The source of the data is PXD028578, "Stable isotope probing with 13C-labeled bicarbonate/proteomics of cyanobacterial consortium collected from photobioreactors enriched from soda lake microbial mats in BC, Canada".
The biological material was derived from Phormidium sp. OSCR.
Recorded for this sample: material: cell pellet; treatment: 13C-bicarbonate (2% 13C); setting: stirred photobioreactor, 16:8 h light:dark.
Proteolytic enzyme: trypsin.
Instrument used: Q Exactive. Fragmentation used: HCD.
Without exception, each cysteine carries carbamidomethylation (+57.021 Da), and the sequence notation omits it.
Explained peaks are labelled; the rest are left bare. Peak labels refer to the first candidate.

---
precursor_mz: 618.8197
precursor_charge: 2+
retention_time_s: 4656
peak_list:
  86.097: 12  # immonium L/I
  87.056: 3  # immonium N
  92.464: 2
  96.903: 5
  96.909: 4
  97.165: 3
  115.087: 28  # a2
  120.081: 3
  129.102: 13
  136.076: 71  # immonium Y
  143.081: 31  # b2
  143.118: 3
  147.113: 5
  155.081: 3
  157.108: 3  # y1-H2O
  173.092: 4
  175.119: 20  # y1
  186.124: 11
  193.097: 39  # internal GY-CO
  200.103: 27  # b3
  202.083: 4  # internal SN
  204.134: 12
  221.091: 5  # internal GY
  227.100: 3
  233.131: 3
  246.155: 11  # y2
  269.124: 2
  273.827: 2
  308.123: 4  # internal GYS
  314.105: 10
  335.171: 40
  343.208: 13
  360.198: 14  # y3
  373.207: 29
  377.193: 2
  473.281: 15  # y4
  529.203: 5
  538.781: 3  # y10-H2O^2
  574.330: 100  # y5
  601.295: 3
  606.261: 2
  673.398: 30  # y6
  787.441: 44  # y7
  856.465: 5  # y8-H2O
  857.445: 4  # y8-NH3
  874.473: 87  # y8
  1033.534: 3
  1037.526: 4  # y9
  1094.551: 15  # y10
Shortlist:
- AAGYSNVTLNAR (99%)
Molecular formula: C52H85N17O18 | Theoretical neutral mass: 1235.6258 Da | Precursor error: -0.8 ppm | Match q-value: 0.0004